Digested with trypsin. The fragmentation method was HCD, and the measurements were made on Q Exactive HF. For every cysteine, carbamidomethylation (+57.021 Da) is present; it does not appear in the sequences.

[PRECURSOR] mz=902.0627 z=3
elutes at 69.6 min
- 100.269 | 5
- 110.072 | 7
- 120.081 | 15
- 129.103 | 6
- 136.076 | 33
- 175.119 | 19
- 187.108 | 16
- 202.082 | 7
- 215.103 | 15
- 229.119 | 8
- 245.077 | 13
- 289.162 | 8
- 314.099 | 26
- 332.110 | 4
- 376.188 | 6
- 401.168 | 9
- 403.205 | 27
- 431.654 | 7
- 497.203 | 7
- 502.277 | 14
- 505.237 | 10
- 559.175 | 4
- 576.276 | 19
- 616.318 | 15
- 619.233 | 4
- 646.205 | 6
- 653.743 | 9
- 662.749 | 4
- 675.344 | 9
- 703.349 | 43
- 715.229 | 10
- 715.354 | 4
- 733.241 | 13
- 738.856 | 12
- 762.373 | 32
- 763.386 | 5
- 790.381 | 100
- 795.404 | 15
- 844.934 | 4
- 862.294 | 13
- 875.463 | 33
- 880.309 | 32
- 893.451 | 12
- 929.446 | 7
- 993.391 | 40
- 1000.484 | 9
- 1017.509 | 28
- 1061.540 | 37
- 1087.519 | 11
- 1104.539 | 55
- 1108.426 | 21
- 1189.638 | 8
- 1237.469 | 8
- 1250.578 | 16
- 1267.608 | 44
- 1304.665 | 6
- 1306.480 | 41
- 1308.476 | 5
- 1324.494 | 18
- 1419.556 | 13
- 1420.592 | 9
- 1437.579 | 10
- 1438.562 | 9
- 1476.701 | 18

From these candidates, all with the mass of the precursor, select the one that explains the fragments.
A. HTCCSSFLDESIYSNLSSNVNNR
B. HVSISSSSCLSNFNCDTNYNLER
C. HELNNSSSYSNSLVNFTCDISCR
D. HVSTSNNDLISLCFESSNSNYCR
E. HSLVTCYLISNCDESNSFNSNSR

The peptide is HTCCSSFLDESIYSNLSSNVNNR (A).

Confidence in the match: high, 99%
Peak labels: 175.119 = y1, 289.162 = y2, 403.205 = y3, 502.277 = y4, 616.318 = y5, 703.349 = y6, 790.381 = y7, 1017.509 = y9, 1104.539 = y10, 1267.608 = y11, 559.175 = b4, 646.205 = b5, 733.241 = b6, 880.309 = b7, 993.391 = b8, 497.203 = b8^2, 1108.426 = b9, 1237.469 = b10, 619.233 = b10^2, 1324.494 = b11, 662.749 = b11^2, 1437.579 = b12, 1000.484 = y9-NH3, 1087.519 = y10-NH3, 1250.578 = y11-NH3, 715.229 = b6-H2O, 862.294 = b7-H2O, 431.654 = b7-H2O^2, 1306.480 = b11-H2O, 653.743 = b11-H2O^2, 202.082 = internal SN, 229.119 = internal LD, 245.077 = internal DE, 314.099 = internal DES-H2O, 332.110 = internal DES, 376.188 = internal FLD, 110.072 = imm H, 120.081 = imm F, 136.076 = imm Y
Likely also present: DVIGDDKWLSVAGTGDR (2+), giving 215.103 = b2, 505.237 = y5, 576.276 = y6, 675.344 = y7, 762.373 = y8, 875.463 = y9, 1061.540 = y10, 1189.638 = y11, 1304.665 = y12, 1476.701 = y14